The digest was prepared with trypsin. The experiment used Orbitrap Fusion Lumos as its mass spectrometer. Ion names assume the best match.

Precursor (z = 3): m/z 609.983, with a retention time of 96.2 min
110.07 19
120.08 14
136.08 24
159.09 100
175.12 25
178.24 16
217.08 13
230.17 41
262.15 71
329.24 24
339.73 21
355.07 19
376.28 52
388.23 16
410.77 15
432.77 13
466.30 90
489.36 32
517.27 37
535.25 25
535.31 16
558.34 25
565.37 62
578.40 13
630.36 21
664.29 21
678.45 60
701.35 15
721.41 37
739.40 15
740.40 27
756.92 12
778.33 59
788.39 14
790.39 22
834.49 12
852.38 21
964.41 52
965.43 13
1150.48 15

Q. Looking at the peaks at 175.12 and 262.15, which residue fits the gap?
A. It works out to 87.03, which fits serine (S) (residue mass 87.03).

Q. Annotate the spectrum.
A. 175.12 y1+, 262.15 y2+, 535.25 y5+, 664.29 y6+, 778.33 y7+, 964.41 y8+, 1150.48 y9+, 329.24 b1+, 466.30 b2+, 565.37 b3+, 678.45 b4+, 339.73 b4++, 432.77 b5++, 217.08 internal ES, 110.07 imm. H, 159.09 imm. W, 230.17 intact tag

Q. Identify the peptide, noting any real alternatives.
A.
  (tmt)-VHVLWWNESADSR [0.99]